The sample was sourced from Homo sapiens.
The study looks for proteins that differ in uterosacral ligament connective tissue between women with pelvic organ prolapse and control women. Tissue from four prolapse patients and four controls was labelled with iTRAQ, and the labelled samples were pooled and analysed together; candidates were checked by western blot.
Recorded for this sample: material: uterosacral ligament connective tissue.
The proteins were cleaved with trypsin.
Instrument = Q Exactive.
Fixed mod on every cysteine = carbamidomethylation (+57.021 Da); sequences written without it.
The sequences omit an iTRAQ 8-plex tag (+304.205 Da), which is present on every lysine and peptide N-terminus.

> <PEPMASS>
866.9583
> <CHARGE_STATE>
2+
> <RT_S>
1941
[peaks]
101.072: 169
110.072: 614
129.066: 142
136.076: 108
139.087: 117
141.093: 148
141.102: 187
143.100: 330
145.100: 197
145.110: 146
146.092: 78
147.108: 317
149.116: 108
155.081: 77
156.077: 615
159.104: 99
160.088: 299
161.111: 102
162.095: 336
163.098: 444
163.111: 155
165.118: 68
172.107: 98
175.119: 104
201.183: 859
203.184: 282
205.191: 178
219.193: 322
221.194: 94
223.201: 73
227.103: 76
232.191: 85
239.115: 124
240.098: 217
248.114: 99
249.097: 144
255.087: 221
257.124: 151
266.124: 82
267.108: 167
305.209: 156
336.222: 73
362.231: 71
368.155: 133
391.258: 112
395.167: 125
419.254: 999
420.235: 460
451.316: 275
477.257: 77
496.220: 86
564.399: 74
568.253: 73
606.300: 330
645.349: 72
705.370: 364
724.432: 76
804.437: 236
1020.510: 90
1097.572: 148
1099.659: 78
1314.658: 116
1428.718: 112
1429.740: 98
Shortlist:
1. NPESNYCLK (0.90)
PTMs: only the fixed ones
Calculated mass: 1731.9075 Da
Precursor error: -3.2 ppm
Share of listed intensity explained: 16%
Precursor neutral mass: 1731.902 Da
Order not shown by the fragments: P2-E3, S4-Y6
Ion assignments: b(1) = 419.254; y(1) = 451.316; tag ion = 305.209; y(8) = 1314.658; a(1) = 391.258; imm(Y) = 136.076; y(3) = 724.432; y(2) = 564.399; b(3) = 645.349